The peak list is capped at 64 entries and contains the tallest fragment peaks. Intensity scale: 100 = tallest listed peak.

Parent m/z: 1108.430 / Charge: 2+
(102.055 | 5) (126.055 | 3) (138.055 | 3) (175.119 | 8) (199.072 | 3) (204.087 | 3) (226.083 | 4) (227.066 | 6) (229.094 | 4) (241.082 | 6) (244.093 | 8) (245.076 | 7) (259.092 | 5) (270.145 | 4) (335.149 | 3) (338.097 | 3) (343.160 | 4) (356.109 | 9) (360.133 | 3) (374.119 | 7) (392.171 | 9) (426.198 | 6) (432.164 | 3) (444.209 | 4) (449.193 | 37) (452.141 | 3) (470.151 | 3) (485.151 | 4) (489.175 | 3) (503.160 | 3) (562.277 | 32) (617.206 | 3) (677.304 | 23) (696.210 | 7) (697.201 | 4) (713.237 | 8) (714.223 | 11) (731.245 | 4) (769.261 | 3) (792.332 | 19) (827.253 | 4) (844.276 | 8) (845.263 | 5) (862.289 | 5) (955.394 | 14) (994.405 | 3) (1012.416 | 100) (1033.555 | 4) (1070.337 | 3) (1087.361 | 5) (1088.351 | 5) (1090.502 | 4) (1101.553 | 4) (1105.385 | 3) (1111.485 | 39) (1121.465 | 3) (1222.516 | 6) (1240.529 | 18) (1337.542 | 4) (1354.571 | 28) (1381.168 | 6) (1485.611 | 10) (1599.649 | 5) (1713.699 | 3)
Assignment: EDEENNMNEVGYDDIGGC[Carbamidomethyl]R
Chance of being right: 0.99
Elemental formula: C86H130N26O39S2 | Cleavages seen: 17 of 18 | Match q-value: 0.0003 | Source protein: Cell division control protein 48 (CDC48, P25694) | Residues: 202-220 | Protein's organism: Saccharomyces cerevisiae | Neutral mass: 2214.845 Da
Ion assignments:
102.055  a1
175.119  y1
226.083  internal-EN-H2O
227.066  b2-H2O
229.094  internal-NN
241.082  internal-EE-H2O
244.093  internal-EN
245.076  b2
259.092  internal-EE
335.149  y2
343.160  internal-NEV
356.109  b3-H2O
360.133  internal-NNM
374.119  b3
392.171  y3
432.164  y4-NH3
449.193  y4
485.151  b4-H2O
489.175  internal-ENNM
503.160  b4
562.277  y5
617.206  b5
677.304  y6
713.237  b6-H2O
714.223  b6-NH3
731.245  b6
792.332  y7
844.276  b7-H2O
845.263  b7-NH3
862.289  b7
955.394  y8
994.405  y9-H2O
1012.416  y9
1087.361  b9-H2O
1088.351  b9-NH3
1105.385  b9
1111.485  y10
1222.516  y11-H2O
1240.529  y11
1337.542  y12-NH3
1354.571  y12
1485.611  y13
1599.649  y14
1713.699  y15

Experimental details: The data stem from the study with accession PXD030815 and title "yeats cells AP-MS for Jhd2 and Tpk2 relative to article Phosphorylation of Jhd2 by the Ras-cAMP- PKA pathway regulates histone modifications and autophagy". Species: Saccharomyces cerevisiae. Sample conditions: material: affinity-purified protein complexes from cell lysate; medium: YPD rich medium; time: grown to OD600 1.0; extract: anti-FLAG or IgG bead affinity purification, on-bead trypsin digest. Protein digestion was performed with trypsin. Instrument: Q Exactive HF, HCD.